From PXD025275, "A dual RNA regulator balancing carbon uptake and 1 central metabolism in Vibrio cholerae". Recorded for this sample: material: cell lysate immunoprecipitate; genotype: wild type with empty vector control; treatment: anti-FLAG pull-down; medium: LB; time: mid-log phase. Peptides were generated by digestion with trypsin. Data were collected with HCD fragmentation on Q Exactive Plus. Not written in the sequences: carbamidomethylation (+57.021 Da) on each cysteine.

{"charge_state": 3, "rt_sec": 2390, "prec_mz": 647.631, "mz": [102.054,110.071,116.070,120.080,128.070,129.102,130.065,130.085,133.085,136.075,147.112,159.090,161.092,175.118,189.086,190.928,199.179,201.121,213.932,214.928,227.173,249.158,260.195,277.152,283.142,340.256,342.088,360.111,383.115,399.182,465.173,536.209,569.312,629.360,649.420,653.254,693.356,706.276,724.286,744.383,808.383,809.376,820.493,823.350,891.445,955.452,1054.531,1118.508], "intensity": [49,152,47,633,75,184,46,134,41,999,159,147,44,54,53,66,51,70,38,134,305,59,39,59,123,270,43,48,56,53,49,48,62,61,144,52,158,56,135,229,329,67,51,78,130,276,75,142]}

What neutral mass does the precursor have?
(m/z − 1.00728) × 3 = 1939.871 Da.

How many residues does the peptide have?
16 amino acid residues.

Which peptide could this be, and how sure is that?
TSDYWAVYFDSM(ox)QAIK
Probability: 0.99

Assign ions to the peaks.
136.075 [immonium Y], 120.080 [immonium F], 808.383 [y7], 955.452 [y8], 744.383 [y7-CH4SO], 129.102 [y1-H2O], 147.112 [y1], 693.356 [y6], 159.090 [immonium W], 1118.508 [y9], 724.286 [b6], 130.085 [y1-NH3], 891.445 [y8-CH4SO], 823.350 [b7], 629.360 [y6-CH4SO], 706.276 [b6-H2O], 189.086 [b2], 653.254 [b5], 465.173 [int. DYW], 536.209 [int. DYWA], 161.092 [a2], 260.195 [y2]

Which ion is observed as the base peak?
What appears at m/z 136.075 is immonium Y, namely the immonium ion of tyrosine.

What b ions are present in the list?
b2, b5, b6 and b7.

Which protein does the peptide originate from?
Small-conductance mechanosensitive channel (VC_0480, Q9KUN5), residues 249 to 264.